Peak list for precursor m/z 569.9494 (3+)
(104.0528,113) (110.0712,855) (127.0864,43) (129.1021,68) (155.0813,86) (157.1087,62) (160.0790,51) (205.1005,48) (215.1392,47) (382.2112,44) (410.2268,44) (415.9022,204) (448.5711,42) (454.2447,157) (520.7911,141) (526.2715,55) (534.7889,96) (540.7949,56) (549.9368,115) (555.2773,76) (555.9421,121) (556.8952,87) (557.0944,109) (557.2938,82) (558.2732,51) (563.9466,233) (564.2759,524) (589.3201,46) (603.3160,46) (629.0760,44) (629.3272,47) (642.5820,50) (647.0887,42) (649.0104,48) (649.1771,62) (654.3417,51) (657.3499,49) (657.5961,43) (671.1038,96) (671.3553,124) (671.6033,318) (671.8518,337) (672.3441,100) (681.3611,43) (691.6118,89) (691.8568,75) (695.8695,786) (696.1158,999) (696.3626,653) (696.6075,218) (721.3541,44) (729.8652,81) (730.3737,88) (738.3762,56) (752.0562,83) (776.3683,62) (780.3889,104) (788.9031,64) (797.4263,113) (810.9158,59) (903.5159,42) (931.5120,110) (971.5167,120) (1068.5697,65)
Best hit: MTDDFAERTGRRPR
Assignment confidence: toss-up, 60%
Assigned peaks:
104.05,imm M
157.11,y1-H2O
205.10,a2
454.24,y11(3+)
526.27,y13(3+)
563.95,p-H2O(3+)
564.28,p-NH3(3+)
671.85,y11-H2O(2+)
672.34,y11-NH3(2+)
729.87,y12-NH3(2+)
738.38,y12(2+)
780.39,y13-NH3(2+)
788.90,y13(2+)

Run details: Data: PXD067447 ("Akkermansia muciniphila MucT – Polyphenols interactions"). The sample analysed here came from Akkermansia muciniphila ATCC BAA-835. Conditions of this sample: strain: MucT (ATCC BAA-835); material: cells; medium: basal medium; treatment: vehicle control; time: 12 h. The protease here was trypsin. Fragmentation was carried out by HCD, with Orbitrap Exploris 480 as the instrument.